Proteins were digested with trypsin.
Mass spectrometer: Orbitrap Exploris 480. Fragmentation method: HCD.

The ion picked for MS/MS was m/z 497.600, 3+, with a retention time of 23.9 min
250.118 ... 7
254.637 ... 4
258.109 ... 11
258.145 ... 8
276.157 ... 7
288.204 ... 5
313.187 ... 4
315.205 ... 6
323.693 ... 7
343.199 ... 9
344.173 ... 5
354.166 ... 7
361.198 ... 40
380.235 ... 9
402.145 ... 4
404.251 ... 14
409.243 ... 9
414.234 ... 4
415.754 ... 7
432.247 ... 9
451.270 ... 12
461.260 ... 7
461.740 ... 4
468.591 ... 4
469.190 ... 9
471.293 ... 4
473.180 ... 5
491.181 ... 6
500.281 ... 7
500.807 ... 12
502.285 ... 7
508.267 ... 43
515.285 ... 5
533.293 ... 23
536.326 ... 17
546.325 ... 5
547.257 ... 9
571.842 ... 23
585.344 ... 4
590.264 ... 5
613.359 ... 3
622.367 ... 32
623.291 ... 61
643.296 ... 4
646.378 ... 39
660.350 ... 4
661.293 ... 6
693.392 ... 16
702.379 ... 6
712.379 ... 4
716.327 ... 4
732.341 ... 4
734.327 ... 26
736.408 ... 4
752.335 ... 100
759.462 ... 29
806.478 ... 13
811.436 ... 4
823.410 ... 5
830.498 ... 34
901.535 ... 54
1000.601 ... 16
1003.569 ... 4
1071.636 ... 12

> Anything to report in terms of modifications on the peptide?
Yes, specifically carbamidomethylation on C2.

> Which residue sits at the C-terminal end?
K = lysine.

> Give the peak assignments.
276.157	y2
404.251	y3
533.293	y4
646.378	y5
323.693	y5++
759.462	y6
380.235	y6++
830.498	y7
415.754	y7++
901.535	y8
451.270	y8++
1000.601	y9
500.807	y9++
1071.636	y10
536.326	y10++
571.842	y11++
622.367	y12++
702.379	y13++
468.591	y13+++
590.264	b6
661.293	b7
732.341	b8
258.145	y2-H2O
515.285	y4-H2O
613.359	y12-H2O++
402.145	b4-H2O
473.180	b5-H2O
643.296	b7-H2O
313.187	internal AAVA
343.199	internal TAAV

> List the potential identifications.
{"SC(cam)TAAVAALLEKEK": "99%"}